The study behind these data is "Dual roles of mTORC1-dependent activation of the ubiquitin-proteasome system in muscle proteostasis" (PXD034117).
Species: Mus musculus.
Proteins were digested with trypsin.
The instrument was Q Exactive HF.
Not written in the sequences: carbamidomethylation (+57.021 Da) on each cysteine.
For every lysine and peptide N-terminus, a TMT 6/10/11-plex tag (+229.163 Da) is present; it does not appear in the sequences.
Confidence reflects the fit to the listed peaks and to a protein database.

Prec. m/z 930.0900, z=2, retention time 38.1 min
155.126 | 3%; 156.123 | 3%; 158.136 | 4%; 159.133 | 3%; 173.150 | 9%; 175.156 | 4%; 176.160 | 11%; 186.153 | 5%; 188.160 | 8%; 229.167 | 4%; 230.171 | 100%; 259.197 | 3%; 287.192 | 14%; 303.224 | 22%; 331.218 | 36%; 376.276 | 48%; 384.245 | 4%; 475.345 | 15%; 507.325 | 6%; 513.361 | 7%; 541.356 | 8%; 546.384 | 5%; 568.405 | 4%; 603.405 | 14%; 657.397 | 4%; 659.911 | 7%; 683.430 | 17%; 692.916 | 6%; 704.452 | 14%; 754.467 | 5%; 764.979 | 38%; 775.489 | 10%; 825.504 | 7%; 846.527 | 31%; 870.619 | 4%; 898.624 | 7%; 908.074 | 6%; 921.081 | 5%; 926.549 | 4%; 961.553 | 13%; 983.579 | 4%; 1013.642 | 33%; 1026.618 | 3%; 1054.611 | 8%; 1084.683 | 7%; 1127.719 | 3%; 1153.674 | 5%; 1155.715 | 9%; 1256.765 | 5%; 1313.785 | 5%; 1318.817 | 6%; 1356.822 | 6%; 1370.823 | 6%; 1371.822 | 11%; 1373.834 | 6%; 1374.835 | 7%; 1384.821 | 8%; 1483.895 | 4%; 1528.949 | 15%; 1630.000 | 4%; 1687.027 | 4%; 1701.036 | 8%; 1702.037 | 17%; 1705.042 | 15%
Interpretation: TPIKDAATGAVK, firm
Modifications: only the fixed ones
Formula: C75[13C]12H150N17[15N]3O23
Matched intensity: 74%
Cleavages seen: 10 of 11
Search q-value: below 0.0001
Organism: Mus musculus
Identified fragments:
155.126 | 3% none; 156.123 | 3% none; 158.136 | 4% none; 159.133 | 3% none; 173.150 | 9% none; 175.156 | 4% none; 176.160 | 11% none; 186.153 | 5% none; 188.160 | 8% none; 229.167 | 4% none; 230.171 | 100% whole tag; 259.197 | 3% none; 287.192 | 14% none; 303.224 | 22% a1; 331.218 | 36% b1; 376.276 | 48% y1; 384.245 | 4% none; 475.345 | 15% y2; 507.325 | 6% none; 513.361 | 7% a3; 541.356 | 8% b3; 546.384 | 5% y3; 568.405 | 4% internal PIK; 603.405 | 14% y4; 657.397 | 4% b9^2; 659.911 | 7% y9^2; 683.430 | 17% internal PIKD; 692.916 | 6% b10^2; 704.452 | 14% y5; 754.467 | 5% internal PIKDA; 764.979 | 38% y11^2; 775.489 | 10% y6; 825.504 | 7% internal PIKDAA; 846.527 | 31% y7; 870.619 | 4% a4; 898.624 | 7% b4; 908.074 | 6% none; 921.081 | 5% parent-18^2; 926.549 | 4% none; 961.553 | 13% y8; 983.579 | 4% none; 1013.642 | 33% b5; 1026.618 | 3% none; 1054.611 | 8% none; 1084.683 | 7% b6; 1127.719 | 3% a7; 1153.674 | 5% none; 1155.715 | 9% b7; 1256.765 | 5% b8; 1313.785 | 5% b9; 1318.817 | 6% y9; 1356.822 | 6% a10; 1370.823 | 6% none; 1371.822 | 11% none; 1373.834 | 6% none; 1374.835 | 7% none; 1384.821 | 8% b10; 1483.895 | 4% b11; 1528.949 | 15% y11; 1630.000 | 4% none; 1687.027 | 4% none; 1701.036 | 8% none; 1702.037 | 17% none; 1705.042 | 15% none